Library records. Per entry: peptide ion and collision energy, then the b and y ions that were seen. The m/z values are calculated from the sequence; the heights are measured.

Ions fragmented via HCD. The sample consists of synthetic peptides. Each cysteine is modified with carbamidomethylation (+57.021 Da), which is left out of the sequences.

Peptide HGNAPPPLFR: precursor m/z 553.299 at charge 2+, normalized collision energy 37
[
175.119,23.03 (y1)
195.088,75.98 (b2)
239.114,3.01 (b5++)
287.640,4.19 (b6++)
309.131,41.77 (b3)
315.192,2.82 (y5++)
322.187,3.13 (y2)
363.719,5.05 (y6++)
380.168,37.06 (b4)
435.271,0.95 (y3)
477.220,3.77 (b5)
532.324,11.01 (y4)
629.377,30.22 (y5)
726.430,100.00 (y6)
784.410,2.90 (b8)
797.467,31.74 (y7)
911.510,43.21 (y8)
968.531,82.18 (y9)
]

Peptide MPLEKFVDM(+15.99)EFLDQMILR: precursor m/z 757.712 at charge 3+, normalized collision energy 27
[
175.119,20.20 (y1)
229.101,12.95 (b2)
288.203,27.49 (y2)
342.185,13.42 (b3)
401.287,16.66 (y3)
532.328,16.60 (y4)
554.264,6.90 (b9++)
618.786,31.15 (b10++)
660.386,35.86 (y5)
692.320,29.71 (b11++)
746.391,14.21 (b6)
775.413,100.00 (y6)
845.459,7.61 (b7)
888.497,89.31 (y7)
900.955,12.59 (y14++)
965.476,13.38 (y15++)
1022.018,24.91 (y16++)
1035.566,30.13 (y8)
1070.544,35.62 (y17++)
1164.608,13.92 (y9)
1236.564,10.74 (b10)
1311.644,7.09 (y10)
]

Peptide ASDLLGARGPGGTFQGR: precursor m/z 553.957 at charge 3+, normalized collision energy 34
[
159.076,4.10 (b2)
175.119,2.99 (y1)
232.140,0.95 (y2)
274.103,19.92 (b3)
360.199,1.61 (y3)
387.187,5.79 (b4)
410.209,0.88 (y8++)
438.720,0.75 (y9++)
500.271,1.16 (b5)
507.267,1.56 (y4)
516.770,2.43 (y10++)
552.289,5.92 (y11++)
557.293,0.24 (b6)
580.800,100.00 (y12++)
608.315,0.92 (y5)
628.330,2.39 (b7)
637.342,68.02 (y13++)
665.337,1.10 (y6)
693.884,19.69 (y14++)
722.358,1.89 (y7)
751.397,22.71 (y15++)
784.431,0.44 (b8)
794.913,7.88 (y16++)
819.411,2.68 (y8)
841.453,0.37 (b9)
876.432,6.16 (y9)
995.527,0.23 (b11)
]

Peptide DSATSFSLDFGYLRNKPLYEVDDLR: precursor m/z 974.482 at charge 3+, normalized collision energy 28
[
175.119,7.51 (y1)
203.066,12.68 (b2)
274.103,12.43 (b3)
288.203,100.00 (y2)
375.151,19.73 (b4)
403.230,18.49 (y3)
462.183,4.05 (b5)
518.257,2.57 (y4)
560.288,3.70 (y9++)
609.251,3.73 (b6)
617.325,4.03 (y5)
696.284,4.52 (b7)
746.368,5.91 (y6)
759.407,2.67 (y12++)
815.949,6.38 (y13++)
897.481,5.61 (y14++)
909.431,9.93 (y7)
925.992,26.05 (y15++)
999.526,56.25 (y16++)
1022.515,5.52 (y8)
1057.039,49.15 (y17++)
1113.581,39.82 (y18++)
1119.568,39.72 (y9)
1157.097,84.57 (y19++)
1230.632,50.49 (y20++)
1260.108,4.96 (b22++)
1274.148,69.24 (y21++)
1317.622,16.00 (b23++)
1324.671,43.41 (y22++)
1360.190,5.00 (y23++)
1361.706,5.22 (y11)
]

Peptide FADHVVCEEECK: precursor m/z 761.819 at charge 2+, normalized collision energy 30
[
147.113,12.82 (y1)
219.113,6.21 (b2)
307.143,48.97 (y2)
334.140,2.44 (b3)
436.186,13.71 (y3)
471.199,42.02 (b4)
565.229,13.40 (y4)
570.267,55.32 (b5)
595.252,35.40 (y9++)
652.766,22.77 (y10++)
669.336,28.61 (b6)
688.284,14.36 (y11++)
694.271,7.38 (y5)
829.366,9.13 (b7)
854.302,41.31 (y6)
953.370,100.00 (y7)
958.409,11.29 (b8)
1052.439,47.78 (y8)
1087.451,13.11 (b9)
1189.498,9.23 (y9)
1216.494,22.23 (b10)
1304.525,8.31 (y10)
]

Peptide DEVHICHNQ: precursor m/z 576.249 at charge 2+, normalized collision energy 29
[
147.076,100.00 (y1)
245.077,62.11 (b2)
261.119,42.11 (y2)
344.145,7.22 (b3)
398.178,20.52 (y3)
404.680,59.33 (y6++)
446.193,29.22 (b7++)
454.214,62.89 (y7++)
481.204,40.28 (b4)
503.214,78.08 (b8++)
558.209,36.18 (y4)
594.288,34.30 (b5)
671.293,40.19 (y5)
754.319,22.31 (b6)
808.352,47.14 (y6)
891.378,29.52 (b7)
907.420,13.11 (y7)
1005.421,19.43 (b8)
]

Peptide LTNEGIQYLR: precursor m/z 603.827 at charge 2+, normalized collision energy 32
[
175.119,14.92 (y1)
215.139,18.52 (b2)
288.203,8.56 (y2)
329.182,4.12 (b3)
451.266,21.57 (y3)
458.225,3.06 (b4)
515.246,2.37 (b5)
579.325,48.46 (y4)
692.409,16.54 (y5)
749.430,100.00 (y6)
878.473,46.80 (y7)
992.516,96.58 (y8)
1093.564,29.91 (y9)
]